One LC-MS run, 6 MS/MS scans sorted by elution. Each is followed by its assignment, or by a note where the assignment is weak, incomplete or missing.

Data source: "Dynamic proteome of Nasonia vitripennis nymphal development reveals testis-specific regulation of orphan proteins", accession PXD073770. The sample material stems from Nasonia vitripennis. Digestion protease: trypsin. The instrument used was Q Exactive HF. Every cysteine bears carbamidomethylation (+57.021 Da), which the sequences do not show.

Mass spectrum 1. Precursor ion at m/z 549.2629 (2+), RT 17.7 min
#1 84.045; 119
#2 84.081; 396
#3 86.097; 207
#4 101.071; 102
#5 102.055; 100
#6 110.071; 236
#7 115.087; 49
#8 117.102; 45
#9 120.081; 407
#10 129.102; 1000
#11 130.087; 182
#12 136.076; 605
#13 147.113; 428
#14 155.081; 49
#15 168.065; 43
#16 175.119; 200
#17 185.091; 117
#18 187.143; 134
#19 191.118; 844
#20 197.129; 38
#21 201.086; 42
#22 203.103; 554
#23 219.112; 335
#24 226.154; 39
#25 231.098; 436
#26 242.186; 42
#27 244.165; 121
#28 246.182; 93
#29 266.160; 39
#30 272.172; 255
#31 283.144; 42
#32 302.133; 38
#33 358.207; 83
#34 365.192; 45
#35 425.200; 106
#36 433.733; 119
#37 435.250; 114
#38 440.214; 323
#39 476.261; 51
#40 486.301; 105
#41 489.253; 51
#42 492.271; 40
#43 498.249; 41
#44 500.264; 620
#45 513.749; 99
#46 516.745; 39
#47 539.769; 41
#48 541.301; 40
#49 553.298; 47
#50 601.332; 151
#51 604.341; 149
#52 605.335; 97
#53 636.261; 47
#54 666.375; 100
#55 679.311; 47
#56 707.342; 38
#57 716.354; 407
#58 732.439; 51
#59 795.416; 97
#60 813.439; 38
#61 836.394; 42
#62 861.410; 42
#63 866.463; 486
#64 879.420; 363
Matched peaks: none made
Interpretation: not identified

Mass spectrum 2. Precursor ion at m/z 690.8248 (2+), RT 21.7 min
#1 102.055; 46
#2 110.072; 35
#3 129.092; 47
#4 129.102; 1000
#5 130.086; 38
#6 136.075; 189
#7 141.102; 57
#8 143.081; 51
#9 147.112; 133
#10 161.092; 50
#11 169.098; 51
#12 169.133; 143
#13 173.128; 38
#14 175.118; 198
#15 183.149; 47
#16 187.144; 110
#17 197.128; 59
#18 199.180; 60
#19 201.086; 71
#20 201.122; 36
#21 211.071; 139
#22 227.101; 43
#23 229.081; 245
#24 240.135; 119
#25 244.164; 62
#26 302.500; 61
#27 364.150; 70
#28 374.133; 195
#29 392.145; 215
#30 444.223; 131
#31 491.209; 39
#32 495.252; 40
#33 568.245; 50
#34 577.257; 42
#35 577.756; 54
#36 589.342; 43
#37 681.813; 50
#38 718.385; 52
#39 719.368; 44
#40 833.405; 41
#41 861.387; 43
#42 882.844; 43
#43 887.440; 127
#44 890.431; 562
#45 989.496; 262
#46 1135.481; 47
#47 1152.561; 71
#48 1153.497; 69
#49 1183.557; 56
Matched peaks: none made
Interpretation: not identified

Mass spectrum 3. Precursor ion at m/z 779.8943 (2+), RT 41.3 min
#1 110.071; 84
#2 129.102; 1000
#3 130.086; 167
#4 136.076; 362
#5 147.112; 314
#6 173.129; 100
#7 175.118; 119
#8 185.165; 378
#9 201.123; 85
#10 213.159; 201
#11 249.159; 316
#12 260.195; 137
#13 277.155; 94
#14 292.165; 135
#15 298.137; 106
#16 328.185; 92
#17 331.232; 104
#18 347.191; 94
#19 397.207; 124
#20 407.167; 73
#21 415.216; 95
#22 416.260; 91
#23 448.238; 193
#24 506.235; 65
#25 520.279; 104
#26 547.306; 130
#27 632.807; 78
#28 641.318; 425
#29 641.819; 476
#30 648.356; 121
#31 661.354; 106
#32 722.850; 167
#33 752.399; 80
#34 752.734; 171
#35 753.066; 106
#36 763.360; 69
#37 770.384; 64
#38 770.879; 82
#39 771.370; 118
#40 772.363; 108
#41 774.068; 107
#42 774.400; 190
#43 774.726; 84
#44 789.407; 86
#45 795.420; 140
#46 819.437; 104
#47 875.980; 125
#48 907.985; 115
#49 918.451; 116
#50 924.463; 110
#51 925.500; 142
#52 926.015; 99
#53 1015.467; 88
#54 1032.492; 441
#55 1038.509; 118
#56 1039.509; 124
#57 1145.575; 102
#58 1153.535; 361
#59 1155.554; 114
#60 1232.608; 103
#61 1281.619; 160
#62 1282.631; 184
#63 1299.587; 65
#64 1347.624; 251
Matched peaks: none made
Interpretation: none found
Part of the spectrum fits: VLDSINEQNVTAEK (2+), giving y1 147.112, b2 213.159, b3 328.185, y3 347.191, b4 415.216, y4 448.238, y5 547.306, y6 661.354, y7 789.407, y8 918.451, y9 1032.492, y10 1145.575, y11 1232.608

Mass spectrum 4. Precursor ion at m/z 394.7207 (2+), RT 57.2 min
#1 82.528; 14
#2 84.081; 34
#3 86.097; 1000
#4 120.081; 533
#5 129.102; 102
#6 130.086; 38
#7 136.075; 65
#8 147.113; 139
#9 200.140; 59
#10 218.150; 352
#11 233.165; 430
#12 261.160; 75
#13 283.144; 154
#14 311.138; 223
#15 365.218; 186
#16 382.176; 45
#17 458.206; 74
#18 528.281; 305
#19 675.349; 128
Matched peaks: none made
Interpretation: none found

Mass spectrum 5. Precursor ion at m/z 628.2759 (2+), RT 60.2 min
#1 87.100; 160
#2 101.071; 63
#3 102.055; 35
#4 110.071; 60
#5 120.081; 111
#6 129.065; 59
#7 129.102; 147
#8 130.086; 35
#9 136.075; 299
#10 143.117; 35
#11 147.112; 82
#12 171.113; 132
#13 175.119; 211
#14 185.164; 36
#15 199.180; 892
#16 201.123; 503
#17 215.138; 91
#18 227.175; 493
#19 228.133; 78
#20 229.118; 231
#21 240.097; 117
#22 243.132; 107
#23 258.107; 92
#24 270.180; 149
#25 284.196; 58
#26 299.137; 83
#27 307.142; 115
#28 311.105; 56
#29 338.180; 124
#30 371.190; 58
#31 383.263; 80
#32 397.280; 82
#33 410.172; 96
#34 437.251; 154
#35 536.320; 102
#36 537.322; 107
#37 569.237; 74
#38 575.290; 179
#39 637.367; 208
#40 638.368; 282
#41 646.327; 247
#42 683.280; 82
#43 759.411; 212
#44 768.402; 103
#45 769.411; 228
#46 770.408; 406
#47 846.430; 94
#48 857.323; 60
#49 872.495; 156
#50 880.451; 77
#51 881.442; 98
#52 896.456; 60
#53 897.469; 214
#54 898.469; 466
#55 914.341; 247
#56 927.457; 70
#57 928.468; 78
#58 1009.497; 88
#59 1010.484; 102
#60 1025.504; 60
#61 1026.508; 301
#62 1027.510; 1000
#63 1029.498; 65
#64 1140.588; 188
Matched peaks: none made
Interpretation: not identified

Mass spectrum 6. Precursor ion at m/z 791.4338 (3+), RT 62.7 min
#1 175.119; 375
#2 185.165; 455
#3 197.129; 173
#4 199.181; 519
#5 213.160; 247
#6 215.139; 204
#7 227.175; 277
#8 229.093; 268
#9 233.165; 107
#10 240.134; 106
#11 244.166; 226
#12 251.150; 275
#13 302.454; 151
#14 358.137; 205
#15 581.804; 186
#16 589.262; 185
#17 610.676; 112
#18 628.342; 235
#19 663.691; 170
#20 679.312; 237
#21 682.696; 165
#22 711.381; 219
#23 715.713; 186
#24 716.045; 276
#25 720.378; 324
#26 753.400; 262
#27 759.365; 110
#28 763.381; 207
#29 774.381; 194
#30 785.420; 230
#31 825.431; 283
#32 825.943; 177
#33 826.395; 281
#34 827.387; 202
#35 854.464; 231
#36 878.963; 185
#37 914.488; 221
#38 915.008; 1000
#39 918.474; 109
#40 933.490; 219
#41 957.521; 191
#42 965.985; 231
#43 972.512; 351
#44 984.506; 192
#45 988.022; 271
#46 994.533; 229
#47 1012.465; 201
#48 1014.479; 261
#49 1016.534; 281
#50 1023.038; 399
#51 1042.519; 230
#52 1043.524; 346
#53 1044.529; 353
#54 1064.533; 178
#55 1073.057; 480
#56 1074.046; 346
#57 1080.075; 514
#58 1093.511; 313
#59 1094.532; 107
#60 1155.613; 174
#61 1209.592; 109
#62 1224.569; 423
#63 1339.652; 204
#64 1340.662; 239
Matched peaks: none made
Interpretation: unassigned